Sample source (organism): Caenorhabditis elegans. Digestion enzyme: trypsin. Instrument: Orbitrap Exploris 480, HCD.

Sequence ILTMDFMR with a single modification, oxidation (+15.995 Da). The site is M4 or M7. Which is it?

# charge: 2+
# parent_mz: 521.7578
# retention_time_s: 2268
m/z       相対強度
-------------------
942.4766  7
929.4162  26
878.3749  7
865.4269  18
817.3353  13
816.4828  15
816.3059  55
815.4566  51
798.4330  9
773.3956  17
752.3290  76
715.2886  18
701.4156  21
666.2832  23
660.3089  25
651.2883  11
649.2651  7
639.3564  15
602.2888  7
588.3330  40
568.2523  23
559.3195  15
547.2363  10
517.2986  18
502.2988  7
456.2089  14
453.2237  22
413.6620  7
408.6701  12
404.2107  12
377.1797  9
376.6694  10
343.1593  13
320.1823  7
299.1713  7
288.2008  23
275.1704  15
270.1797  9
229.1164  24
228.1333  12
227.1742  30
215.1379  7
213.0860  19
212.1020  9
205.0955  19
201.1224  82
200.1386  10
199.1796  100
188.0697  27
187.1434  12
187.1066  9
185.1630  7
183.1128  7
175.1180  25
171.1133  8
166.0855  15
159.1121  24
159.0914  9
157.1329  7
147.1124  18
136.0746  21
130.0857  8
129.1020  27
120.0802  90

The signal assigned to y3 at 453.2237 and y4 at 568.2523 is compatible with M4 and not with M7. The modification resides on M4; written in full, ILTM[Oxidation]DFMR.

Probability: 99%
What each peak is: 120.08 [immonium F], 175.12 [y1], 199.18 [a2], 227.17 [b2], 376.67 [y6-CH4SO²⁺], 408.67 [y6²⁺], 453.22 [y3], 456.21 [y7-H2O²⁺], 568.25 [y4], 651.29 [y5-CH4SO], 715.29 [y5], 929.42 [y7]